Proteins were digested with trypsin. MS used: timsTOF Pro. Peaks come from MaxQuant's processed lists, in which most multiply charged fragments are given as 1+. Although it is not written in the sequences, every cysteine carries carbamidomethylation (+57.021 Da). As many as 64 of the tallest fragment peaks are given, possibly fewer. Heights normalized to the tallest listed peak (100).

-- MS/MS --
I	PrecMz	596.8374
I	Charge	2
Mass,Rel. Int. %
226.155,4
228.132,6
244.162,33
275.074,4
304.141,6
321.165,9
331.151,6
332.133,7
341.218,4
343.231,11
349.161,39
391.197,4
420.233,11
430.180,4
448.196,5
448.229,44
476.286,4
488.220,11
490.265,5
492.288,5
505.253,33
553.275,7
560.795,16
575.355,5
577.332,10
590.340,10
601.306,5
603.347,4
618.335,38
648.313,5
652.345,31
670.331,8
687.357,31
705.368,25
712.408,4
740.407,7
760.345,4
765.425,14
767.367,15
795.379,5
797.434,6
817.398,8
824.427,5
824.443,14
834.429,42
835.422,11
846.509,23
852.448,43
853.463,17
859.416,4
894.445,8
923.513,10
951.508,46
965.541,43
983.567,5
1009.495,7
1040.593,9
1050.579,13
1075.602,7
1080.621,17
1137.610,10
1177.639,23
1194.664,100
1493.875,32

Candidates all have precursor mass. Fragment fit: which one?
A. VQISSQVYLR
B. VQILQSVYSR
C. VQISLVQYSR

The answer is C, VQISLVQYSR. The b and y ion matches total 5 for A, 4 for B and 7 for C.

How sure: high
Peak labels:
- b2, 228.132
- b3, 341.218
- y4, 553.275
- y5, 652.345
- y6, 765.425
- y7-NH3, 835.422
- y7, 852.448
- y8, 965.541
- y9-H2O, 1075.602